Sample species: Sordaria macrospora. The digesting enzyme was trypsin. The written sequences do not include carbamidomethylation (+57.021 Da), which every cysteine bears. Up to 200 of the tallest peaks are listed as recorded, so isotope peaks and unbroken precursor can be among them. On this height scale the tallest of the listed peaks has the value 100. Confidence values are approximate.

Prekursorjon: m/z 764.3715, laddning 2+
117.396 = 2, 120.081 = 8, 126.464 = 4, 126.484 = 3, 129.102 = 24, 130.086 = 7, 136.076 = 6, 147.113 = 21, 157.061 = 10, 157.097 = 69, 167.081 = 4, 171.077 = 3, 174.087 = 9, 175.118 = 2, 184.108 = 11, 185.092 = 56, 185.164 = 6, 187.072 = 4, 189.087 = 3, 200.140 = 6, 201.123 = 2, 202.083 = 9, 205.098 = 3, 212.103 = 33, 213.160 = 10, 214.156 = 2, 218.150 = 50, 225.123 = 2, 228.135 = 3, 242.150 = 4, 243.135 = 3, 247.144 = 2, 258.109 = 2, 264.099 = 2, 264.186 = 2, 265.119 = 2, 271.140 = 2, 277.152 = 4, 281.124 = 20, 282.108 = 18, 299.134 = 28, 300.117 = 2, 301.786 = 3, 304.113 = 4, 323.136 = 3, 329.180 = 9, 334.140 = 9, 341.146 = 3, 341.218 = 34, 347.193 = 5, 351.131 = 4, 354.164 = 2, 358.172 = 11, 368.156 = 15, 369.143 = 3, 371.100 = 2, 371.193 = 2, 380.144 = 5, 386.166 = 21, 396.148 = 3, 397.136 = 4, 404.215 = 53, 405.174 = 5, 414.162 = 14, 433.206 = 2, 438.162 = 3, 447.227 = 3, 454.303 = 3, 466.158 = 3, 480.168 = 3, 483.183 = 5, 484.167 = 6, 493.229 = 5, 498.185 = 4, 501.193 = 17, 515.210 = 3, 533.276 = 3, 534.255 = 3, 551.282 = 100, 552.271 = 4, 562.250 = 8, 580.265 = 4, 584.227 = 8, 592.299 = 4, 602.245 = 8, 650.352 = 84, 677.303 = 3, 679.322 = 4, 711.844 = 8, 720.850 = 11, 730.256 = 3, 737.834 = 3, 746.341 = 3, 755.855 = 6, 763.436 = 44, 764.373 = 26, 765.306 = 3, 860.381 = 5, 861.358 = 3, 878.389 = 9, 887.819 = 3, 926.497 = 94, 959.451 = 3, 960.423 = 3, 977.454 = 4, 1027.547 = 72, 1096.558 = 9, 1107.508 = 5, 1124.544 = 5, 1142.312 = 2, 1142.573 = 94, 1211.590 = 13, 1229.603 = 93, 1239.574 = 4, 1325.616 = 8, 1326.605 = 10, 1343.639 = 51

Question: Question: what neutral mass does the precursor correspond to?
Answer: In daltons, 1526.728, from (m/z − 1.00728) × 2.

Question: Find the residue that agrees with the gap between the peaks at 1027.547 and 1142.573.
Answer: The spacing of 115.026 matches asparagine (N) with deamidation, whose residue mass is 115.027.

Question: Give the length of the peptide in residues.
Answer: Residue count: 14.

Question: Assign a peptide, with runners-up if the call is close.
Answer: SPNSN[Deamidated]TYIVFGEAK 0.99

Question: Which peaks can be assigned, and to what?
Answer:
120.081,F immonium
129.102,y1-H2O
130.086,y1-NH3
136.076,Y immonium
147.113,y1
157.097,a2
167.081,b2-H2O
174.087,int(NS-CO)
184.108,int(PN-CO)
185.092,b2
185.164,int(IV-CO)
187.072,int(GE)
200.140,y2-H2O
201.123,y2-NH3
202.083,int(NS)
205.098,int(FG)
212.103,int(PN)
213.160,int(IV)
218.150,y2
247.144,int(VF)
258.109,int(GEA)
265.119,int(TY)
271.140,a3
277.152,int(YI)
281.124,b3-H2O
282.108,b3-NH3
299.134,b3
304.113,int(SN[Deamidated]T)
329.180,y3-H2O
334.140,int(FGE)
347.193,y3
358.172,a4
368.156,b4-H2O
369.143,b4-NH3
380.144,int(N[Deamidated]TY)
386.166,b4
404.215,y4
405.174,int(FGEA)
414.162,int(PNSN[Deamidated])
433.206,int(VFGE)
483.183,b5-H2O
484.167,b5-NH3
493.229,int(N[Deamidated]TYI)
501.193,b5
515.210,int(PNSN[Deamidated]T)
533.276,y5-H2O
534.255,y5-NH3
551.282,y5
584.227,b6-H2O
602.245,b6
650.352,y6
711.844,y13-H2O²⁺
720.850,y13²⁺
755.855,parent-NH3²⁺
764.373,parent²⁺
860.381,b8-H2O
861.358,b8-NH3
878.389,b8
926.497,y8
959.451,b9-H2O
960.423,b9-NH3
977.454,b9
1027.547,y9
1107.508,b10-NH3
1142.573,y10
1211.590,y11-H2O
1229.603,y11
1343.639,y12